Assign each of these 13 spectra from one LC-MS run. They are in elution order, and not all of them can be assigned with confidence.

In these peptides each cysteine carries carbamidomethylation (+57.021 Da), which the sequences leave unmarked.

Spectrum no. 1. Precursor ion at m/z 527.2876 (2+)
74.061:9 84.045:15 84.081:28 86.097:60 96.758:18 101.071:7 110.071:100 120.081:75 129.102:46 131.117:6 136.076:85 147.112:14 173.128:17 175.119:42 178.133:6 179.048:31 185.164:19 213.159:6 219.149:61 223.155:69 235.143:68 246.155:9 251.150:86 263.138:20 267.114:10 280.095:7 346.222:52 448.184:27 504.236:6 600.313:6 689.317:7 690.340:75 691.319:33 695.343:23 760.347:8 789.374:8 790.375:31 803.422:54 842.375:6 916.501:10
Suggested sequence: HLLPTETSR 80%; alternatively something else 20%
What each peak is: {"175.119": "y1", "690.340": "y6", "803.422": "y7", "916.501": "y8", "251.150": "b2", "346.222": "b3-H2O", "223.155": "a2", "74.061": "Imm-T", "84.045": "Imm-E-H2O", "86.097": "Imm-L/I", "110.071": "Imm-H"}

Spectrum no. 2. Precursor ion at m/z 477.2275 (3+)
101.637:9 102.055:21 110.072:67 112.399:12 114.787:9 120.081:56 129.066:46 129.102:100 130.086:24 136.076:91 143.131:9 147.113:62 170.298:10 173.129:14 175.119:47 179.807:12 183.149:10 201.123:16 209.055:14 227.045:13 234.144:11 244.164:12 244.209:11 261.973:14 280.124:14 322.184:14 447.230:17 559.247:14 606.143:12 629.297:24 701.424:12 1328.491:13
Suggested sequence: unassigned

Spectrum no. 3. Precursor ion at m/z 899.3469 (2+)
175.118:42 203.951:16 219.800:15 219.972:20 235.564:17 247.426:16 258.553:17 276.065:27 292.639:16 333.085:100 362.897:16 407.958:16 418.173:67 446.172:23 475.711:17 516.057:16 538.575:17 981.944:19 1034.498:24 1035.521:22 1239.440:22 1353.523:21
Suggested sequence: CDGIIDCNNAMDEDR 90%
Calculated monoisotopic mass: 1796.6764 Da | Error: +1.6 ppm | Cleavages seen: 5 of 14
What each peak is: {"175.118": "y1", "1239.440": "y10", "276.065": "b2", "333.085": "b3", "446.172": "b4", "418.173": "a4"}

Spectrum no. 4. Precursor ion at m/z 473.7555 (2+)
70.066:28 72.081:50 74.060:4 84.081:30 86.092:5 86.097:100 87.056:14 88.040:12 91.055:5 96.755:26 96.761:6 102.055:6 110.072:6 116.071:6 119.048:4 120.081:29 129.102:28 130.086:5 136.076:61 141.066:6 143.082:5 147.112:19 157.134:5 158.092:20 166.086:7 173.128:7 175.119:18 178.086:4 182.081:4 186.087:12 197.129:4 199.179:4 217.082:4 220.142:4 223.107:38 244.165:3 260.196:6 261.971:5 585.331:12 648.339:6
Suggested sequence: unidentified

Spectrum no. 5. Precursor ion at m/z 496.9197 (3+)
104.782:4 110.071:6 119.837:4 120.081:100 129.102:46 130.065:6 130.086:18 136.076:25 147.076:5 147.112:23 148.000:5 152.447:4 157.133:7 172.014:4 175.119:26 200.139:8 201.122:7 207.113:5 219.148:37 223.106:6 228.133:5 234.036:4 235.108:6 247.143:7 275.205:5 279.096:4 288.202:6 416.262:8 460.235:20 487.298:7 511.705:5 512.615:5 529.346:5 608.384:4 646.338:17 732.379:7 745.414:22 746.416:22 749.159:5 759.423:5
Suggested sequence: none found

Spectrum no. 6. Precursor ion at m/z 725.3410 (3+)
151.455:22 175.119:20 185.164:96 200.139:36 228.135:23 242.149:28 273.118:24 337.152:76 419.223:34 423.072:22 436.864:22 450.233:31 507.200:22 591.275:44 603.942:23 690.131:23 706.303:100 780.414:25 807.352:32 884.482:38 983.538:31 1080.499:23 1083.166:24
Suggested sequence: no reliable match

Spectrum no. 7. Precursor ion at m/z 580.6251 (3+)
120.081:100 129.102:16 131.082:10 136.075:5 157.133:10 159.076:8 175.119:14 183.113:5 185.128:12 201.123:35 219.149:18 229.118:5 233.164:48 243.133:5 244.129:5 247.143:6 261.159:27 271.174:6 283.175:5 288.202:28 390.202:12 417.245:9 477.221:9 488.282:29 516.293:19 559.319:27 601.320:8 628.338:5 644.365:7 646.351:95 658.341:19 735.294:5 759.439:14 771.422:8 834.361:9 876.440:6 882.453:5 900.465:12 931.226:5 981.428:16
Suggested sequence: none found

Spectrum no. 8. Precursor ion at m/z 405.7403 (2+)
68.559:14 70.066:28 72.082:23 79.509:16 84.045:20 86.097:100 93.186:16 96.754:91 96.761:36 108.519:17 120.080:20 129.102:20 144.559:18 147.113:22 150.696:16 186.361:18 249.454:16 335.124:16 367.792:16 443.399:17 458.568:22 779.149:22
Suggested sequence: unassigned

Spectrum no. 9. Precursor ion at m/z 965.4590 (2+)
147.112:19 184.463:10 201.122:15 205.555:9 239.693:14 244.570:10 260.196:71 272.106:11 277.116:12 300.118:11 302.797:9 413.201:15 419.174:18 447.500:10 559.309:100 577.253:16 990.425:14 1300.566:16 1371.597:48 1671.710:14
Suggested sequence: none found

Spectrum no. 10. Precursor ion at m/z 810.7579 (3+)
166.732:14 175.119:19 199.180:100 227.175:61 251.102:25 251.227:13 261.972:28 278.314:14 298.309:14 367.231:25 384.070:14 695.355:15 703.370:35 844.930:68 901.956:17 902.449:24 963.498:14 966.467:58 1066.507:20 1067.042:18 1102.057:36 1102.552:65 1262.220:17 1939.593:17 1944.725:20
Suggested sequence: no reliable match

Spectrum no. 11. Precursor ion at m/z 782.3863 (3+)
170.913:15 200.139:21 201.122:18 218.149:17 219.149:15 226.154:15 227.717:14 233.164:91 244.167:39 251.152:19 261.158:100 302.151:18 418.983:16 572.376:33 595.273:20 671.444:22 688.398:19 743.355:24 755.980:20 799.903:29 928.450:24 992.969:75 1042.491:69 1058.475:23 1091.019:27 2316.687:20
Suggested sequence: not identified

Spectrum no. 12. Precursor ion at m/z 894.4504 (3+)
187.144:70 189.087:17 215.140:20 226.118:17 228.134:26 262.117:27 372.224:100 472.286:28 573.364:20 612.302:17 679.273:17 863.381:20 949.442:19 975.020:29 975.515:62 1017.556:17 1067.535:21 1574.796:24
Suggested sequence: unassigned

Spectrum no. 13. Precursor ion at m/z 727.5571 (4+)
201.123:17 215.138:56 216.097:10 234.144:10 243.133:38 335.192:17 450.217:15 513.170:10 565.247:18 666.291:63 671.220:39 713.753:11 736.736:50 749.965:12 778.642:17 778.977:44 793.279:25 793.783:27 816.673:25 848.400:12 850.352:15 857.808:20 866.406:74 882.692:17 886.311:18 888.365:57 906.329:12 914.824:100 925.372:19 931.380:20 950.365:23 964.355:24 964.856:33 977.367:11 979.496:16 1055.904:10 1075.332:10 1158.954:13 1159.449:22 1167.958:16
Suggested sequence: none found

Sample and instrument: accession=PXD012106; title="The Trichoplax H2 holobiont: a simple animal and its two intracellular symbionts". The sample was sourced from Trichoplax sp. H2. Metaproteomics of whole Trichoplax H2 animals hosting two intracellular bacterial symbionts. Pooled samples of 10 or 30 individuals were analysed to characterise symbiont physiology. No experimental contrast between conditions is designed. The sample: material: whole animals. Digest: trypsin. Instrument and fragmentation method: Q Exactive, HCD.